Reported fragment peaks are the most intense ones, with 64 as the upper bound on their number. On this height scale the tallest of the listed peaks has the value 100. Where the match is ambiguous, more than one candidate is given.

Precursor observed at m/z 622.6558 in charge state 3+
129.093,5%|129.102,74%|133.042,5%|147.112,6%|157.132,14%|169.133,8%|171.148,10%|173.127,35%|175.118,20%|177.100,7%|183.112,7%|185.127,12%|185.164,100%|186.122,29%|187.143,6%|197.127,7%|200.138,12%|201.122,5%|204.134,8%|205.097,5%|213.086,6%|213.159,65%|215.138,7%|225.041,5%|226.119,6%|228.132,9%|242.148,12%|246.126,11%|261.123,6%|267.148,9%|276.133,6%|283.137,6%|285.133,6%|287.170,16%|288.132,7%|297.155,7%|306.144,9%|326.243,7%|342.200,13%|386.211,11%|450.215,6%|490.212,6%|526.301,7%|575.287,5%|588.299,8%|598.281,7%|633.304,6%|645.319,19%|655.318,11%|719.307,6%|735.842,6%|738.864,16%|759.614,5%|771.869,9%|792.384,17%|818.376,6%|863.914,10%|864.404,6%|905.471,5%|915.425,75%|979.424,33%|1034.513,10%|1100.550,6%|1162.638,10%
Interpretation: LVIAGFTGKPYGPDQM(+15.99)R [very likely]
Modified residues: oxidation on M16 | Elemental formula: C84H132N22O24S | Error: -2.7 ppm | Share of listed intensity explained: 46% | Backbone bonds with an ion: 7 of 16 | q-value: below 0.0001 | Source protein: Uncharacterized protein (NITMOv2_1641, A0A088ND26) | Taxon: Nitrospira moscoviensis | Measured neutral mass: 1864.946 Da
Annotation: a2 185.164, y8-CH4SO 915.425, b2 213.159, y8 979.424, y1 175.118, int TGK 287.170, int IAG 242.148, y6-CH4SO 655.318, y3-CH4SO 386.211, int GFT 306.144, int GFT-H2O 288.132, b3 326.243, y10-CH4SO 1100.550, y7-CH4SO 818.376, y8^2 490.212, y3 450.215, int AGF 276.133, y11^2 633.304, y6 719.307

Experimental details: The biological source of the sample is Nitrospira moscoviensis. Digestion enzyme: trypsin. The mass spectrometer used for acquisition was Q Exactive.